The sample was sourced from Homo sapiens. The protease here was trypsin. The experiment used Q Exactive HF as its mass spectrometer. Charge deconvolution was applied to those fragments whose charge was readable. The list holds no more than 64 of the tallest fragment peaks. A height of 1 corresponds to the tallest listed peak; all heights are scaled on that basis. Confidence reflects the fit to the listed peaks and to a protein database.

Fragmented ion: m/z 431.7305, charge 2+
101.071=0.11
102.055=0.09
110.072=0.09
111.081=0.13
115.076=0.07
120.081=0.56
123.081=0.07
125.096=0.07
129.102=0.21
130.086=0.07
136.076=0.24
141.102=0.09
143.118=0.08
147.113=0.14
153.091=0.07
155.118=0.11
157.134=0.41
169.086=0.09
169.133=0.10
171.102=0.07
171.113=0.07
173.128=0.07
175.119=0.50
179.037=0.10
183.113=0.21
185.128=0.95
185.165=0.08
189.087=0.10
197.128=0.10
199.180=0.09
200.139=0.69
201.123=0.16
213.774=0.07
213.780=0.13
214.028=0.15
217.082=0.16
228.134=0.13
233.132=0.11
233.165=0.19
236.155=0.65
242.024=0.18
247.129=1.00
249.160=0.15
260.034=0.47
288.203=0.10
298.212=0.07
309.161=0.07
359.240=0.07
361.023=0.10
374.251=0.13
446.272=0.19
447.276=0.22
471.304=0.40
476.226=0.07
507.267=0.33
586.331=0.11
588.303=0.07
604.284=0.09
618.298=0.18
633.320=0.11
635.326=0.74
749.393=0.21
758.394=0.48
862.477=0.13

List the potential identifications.
NLQNAFR, fairly confident

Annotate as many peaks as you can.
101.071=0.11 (imm(Q))
102.055=0.09 (unassigned)
110.072=0.09 (unassigned)
111.081=0.13 (unassigned)
115.076=0.07 (unassigned)
120.081=0.56 (imm(F))
123.081=0.07 (unassigned)
125.096=0.07 (unassigned)
129.102=0.21 (unassigned)
130.086=0.07 (unassigned)
136.076=0.24 (unassigned)
141.102=0.09 (unassigned)
143.118=0.08 (unassigned)
147.113=0.14 (unassigned)
153.091=0.07 (unassigned)
155.118=0.11 (unassigned)
157.134=0.41 (unassigned)
169.086=0.09 (unassigned)
169.133=0.10 (unassigned)
171.102=0.07 (unassigned)
171.113=0.07 (unassigned)
173.128=0.07 (unassigned)
175.119=0.50 (y1)
179.037=0.10 (unassigned)
183.113=0.21 (unassigned)
185.128=0.95 (unassigned)
185.165=0.08 (unassigned)
189.087=0.10 (unassigned)
197.128=0.10 (unassigned)
199.180=0.09 (unassigned)
200.139=0.69 (a2)
201.123=0.16 (unassigned)
213.774=0.07 (unassigned)
213.780=0.13 (unassigned)
214.028=0.15 (unassigned)
217.082=0.16 (unassigned)
228.134=0.13 (b2)
233.132=0.11 (unassigned)
233.165=0.19 (unassigned)
236.155=0.65 (unassigned)
242.024=0.18 (unassigned)
247.129=1.00 (unassigned)
249.160=0.15 (unassigned)
260.034=0.47 (unassigned)
288.203=0.10 (unassigned)
298.212=0.07 (unassigned)
309.161=0.07 (unassigned)
359.240=0.07 (unassigned)
361.023=0.10 (unassigned)
374.251=0.13 (unassigned)
446.272=0.19 (unassigned)
447.276=0.22 (unassigned)
471.304=0.40 (unassigned)
476.226=0.07 (unassigned)
507.267=0.33 (y4)
586.331=0.11 (unassigned)
588.303=0.07 (unassigned)
604.284=0.09 (unassigned)
618.298=0.18 (y5-NH3)
633.320=0.11 (unassigned)
635.326=0.74 (y5)
749.393=0.21 (unassigned)
758.394=0.48 (unassigned)
862.477=0.13 (unassigned)

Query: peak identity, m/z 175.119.
mz=175.119; ion=y1; description=the last residue (R), charge 1+

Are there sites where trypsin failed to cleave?
No missed sites.

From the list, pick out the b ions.
b2.

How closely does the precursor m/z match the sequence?
Error +0.9 ppm vs. calculated m/z 431.7301.